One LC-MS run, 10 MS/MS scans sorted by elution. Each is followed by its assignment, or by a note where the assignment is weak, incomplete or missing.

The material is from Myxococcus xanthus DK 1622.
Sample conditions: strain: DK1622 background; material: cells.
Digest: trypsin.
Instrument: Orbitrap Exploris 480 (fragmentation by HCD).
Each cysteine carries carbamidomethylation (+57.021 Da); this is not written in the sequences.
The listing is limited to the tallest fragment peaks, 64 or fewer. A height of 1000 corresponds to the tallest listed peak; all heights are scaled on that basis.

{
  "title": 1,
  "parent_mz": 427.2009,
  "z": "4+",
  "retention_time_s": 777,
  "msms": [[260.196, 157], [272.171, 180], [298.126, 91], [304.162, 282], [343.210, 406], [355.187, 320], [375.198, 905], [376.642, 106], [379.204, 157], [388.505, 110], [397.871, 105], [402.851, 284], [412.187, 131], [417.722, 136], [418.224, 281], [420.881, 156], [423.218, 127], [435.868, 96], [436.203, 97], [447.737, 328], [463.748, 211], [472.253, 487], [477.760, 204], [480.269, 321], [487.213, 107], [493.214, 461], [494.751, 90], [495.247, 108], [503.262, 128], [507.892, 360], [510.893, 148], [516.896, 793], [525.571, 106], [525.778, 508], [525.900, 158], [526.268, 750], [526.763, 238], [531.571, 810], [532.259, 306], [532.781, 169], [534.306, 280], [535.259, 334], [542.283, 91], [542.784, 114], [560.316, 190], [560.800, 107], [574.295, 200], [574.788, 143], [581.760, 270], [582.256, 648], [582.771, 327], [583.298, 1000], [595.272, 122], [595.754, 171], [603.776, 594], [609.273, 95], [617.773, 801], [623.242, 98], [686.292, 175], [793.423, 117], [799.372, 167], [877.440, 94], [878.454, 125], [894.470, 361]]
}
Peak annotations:
mz,ion
375.198,y3
531.571,y15^3
617.773,b12^2
526.268,y5-NH3
582.256,b11^2
472.253,y4
507.892,y14^3
304.162,y2
477.760,y9^2
542.784,y10^2 13C
623.242,b6
542.283,y10^2
ID: LAGDVEETRPGAPAER + a calcium ion in place of two protons (+37.947 Da) (site open)
Reliability: 90%
Other contenders: none

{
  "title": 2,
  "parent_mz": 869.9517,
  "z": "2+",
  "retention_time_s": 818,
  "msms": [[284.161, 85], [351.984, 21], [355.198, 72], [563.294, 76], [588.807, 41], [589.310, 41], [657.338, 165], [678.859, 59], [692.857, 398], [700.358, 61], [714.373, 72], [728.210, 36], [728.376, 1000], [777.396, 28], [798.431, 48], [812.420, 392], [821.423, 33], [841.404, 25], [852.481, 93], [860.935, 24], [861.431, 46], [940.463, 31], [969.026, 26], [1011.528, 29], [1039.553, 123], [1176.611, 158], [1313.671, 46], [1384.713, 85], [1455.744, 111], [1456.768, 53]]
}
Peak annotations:
mz,ion
728.376,b14^2
692.857,b13^2
812.420,b16^2
657.338,b12^2
1176.611,b11
1039.553,b10
1455.744,b14
1384.713,b13
284.161,y3
563.294,y6
355.198,y4
700.358,y7
1313.671,b12
861.431,prec-NH3^2
589.310,b11^2 13C
588.807,b11^2
ID: RGQGPETTIVHHAAPAP
Reliability: 90%
Other contenders: none

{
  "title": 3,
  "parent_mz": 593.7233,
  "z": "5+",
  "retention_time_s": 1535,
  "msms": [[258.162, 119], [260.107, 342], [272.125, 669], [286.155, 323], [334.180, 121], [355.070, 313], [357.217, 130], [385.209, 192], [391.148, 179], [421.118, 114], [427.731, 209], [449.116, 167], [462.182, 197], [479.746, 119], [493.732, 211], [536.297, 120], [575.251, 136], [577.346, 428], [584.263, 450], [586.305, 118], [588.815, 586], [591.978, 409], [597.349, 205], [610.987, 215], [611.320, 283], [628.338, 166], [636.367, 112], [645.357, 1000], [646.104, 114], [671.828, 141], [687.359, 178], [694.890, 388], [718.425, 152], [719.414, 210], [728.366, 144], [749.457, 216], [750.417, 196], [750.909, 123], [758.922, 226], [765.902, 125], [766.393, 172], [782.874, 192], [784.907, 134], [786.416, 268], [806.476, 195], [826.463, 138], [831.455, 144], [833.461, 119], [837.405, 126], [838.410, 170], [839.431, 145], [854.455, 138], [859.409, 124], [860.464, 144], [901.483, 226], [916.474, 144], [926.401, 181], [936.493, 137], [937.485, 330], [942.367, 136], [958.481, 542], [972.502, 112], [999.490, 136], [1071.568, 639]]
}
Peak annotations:
mz,ion
645.357,y11^2
272.125,b3
1071.568,y9-H2O
588.815,y10^2
591.978,y15^3
694.890,y12^2
611.320,y16^3 13C
758.922,y13^2
610.987,y16^3
597.349,y5
750.417,y13-NH3^2
385.209,b4
860.464,y23^3
536.297,y9-H2O^2
972.502,y17^2
ID: AEALPEKAPLLGPCQVLSQQHVHITAR selected as M+1
Reliability: 90%
Other contenders: none

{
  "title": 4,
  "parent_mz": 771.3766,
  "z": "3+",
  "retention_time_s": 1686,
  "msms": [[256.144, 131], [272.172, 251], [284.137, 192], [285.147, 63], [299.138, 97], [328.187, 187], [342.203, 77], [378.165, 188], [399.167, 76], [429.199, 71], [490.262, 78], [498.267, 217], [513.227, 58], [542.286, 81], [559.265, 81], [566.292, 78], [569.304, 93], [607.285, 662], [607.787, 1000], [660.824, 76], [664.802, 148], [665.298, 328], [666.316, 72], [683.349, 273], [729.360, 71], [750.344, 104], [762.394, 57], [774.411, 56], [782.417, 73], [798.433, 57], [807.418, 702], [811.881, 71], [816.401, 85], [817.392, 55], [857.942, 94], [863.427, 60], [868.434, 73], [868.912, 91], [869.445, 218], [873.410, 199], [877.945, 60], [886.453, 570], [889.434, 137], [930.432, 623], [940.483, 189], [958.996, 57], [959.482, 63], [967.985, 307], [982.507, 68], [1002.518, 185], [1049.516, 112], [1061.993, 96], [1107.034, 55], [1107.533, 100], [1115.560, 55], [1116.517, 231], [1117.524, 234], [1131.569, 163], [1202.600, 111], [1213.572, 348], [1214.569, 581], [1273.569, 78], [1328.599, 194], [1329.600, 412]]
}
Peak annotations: none
ID: unidentified

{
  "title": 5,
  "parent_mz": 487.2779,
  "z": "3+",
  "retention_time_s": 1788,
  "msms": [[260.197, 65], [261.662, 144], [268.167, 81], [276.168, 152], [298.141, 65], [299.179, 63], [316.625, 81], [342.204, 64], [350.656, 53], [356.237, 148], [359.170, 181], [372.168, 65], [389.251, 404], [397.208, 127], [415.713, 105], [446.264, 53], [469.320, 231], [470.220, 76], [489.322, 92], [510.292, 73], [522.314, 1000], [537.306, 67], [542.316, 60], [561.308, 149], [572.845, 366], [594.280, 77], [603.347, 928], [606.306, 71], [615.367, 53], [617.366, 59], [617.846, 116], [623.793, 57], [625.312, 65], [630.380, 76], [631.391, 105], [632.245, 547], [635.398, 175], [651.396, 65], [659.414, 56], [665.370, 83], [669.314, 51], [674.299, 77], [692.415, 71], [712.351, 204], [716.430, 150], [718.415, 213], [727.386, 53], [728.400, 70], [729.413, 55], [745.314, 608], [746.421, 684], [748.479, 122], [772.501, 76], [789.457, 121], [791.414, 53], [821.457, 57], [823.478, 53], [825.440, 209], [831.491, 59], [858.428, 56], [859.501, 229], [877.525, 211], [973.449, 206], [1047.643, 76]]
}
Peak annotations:
mz,ion
522.314,y4
572.845,y10^2
859.501,y7-H2O
877.525,y7
825.440,b8
712.351,b7
635.398,y5
261.662,y4^2
397.208,int. PGLE
748.479,y6
665.370,y12-NH3^2
268.167,int. PGL
1047.643,y9
470.220,b5
510.292,int. PGLEL
298.141,b3-H2O
ID: LSDPGLELLPIHR
Reliability: 99%
Other contenders: none

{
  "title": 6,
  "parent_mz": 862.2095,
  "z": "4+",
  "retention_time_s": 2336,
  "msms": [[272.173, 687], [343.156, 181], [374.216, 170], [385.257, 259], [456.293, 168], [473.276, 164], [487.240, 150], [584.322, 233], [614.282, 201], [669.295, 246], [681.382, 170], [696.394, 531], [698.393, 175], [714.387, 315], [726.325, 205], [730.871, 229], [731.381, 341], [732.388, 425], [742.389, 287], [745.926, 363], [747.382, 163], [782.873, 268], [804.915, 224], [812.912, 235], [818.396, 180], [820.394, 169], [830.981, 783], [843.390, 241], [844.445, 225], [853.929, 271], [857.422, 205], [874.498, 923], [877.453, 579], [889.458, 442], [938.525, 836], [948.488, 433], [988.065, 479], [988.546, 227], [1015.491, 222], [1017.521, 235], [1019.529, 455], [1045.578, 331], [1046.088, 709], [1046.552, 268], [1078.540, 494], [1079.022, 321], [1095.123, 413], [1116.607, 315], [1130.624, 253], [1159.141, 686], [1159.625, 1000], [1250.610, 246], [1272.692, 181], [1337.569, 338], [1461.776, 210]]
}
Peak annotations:
mz,ion
874.498,y18^2
938.525,y19^2
830.981,y17^2
1046.088,y21^2 13C
272.173,y2
1159.141,y24^2
696.394,y14^2
988.065,y20^2
1095.123,y22^2
745.926,y15^2
1045.578,y21^2
1130.624,y23^2
584.322,y6
1015.491,b10
681.382,int. PEVELI
ID: AAMSSPEVELIGAVDVQSGLVGRPLGDVLGSPAPR selected as M+1
Reliability: 90%
Other contenders: none

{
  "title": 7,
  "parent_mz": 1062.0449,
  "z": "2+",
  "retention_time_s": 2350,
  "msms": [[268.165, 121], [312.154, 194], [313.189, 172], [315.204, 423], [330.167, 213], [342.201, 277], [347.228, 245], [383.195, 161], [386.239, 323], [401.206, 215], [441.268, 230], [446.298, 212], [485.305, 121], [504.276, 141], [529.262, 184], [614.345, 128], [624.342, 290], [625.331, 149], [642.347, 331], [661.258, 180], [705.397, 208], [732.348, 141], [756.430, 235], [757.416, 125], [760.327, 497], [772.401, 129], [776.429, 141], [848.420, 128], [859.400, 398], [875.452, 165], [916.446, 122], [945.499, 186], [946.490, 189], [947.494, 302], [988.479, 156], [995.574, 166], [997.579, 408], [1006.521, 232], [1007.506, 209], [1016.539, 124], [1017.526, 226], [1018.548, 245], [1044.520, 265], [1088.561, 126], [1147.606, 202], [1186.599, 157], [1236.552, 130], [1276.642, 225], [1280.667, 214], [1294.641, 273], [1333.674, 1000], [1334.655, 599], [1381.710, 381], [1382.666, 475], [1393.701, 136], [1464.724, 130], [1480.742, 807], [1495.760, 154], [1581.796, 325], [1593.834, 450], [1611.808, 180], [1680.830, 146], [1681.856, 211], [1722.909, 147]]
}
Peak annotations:
mz,ion
1333.674,y12
1480.742,y13
1593.834,y14
642.347,b6
624.342,b6-H2O
1018.548,y9
347.228,y3
1276.642,y11
401.206,b4
330.167,b3
446.298,y4
705.397,y6
1147.606,y10
312.154,b3-H2O
529.262,b5
313.189,int. LAQ
383.195,b4-H2O
625.331,b6-NH3
776.429,y7
732.348,y13-NH3^2
772.401,b7-NH3
ID: ESLAQLFGEEELACVVVTK selected as M+1
Reliability: 99%
Other contenders: none

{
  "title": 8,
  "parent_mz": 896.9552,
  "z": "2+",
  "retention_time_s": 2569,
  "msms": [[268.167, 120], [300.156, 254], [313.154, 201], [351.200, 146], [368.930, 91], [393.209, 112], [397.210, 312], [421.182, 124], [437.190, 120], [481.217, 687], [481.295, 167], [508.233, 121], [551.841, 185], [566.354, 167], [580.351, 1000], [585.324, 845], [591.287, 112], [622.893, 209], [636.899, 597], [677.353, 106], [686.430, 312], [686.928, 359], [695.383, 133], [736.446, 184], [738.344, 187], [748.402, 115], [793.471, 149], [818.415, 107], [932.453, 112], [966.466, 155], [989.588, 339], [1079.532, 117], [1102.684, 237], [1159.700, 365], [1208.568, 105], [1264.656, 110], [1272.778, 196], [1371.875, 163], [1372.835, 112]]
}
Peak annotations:
mz,ion
585.324,y6
300.156,y3-H2O
738.344,b7
966.466,b9
1079.532,b10
591.287,b6
1208.568,b11
ID: VTDFGAFVEIEPGIEGL
Reliability: 90%
Other contenders: none

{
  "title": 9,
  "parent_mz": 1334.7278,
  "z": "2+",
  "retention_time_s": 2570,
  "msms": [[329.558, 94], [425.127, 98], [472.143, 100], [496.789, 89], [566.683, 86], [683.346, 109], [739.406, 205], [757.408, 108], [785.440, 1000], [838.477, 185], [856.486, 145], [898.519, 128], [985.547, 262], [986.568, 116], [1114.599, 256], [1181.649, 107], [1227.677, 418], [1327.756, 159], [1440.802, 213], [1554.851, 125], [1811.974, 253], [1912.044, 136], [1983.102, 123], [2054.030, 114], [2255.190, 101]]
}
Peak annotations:
mz,ion
785.440,y7
1227.677,y11
985.547,y9
1114.599,y10
1811.974,y16
739.406,b8-H2O
838.477,b9-H2O
856.486,b9
898.519,y8
1554.851,y14
757.408,b8
ID: TTVLAEAAVEQDLVIESIPEDLALK selected as M+1
Reliability: 90%
Other contenders: none

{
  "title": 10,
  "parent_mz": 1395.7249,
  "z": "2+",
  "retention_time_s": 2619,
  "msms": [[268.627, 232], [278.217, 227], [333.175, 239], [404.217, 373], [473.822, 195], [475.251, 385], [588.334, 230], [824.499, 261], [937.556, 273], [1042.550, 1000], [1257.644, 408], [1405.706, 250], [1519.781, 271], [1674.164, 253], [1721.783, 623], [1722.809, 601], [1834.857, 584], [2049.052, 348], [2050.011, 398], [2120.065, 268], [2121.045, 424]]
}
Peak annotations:
mz,ion
1042.550,y10
1721.783,y16
1834.857,y17
1257.644,y12
475.251,y5
404.217,y4
937.556,b10-H2O
2120.065,y20
824.499,b9-H2O
333.175,y3
588.334,y6
ID: VTISLGVATLLDSDFSQPEDLIAAADK selected as M+1
Reliability: 90%
Other contenders: none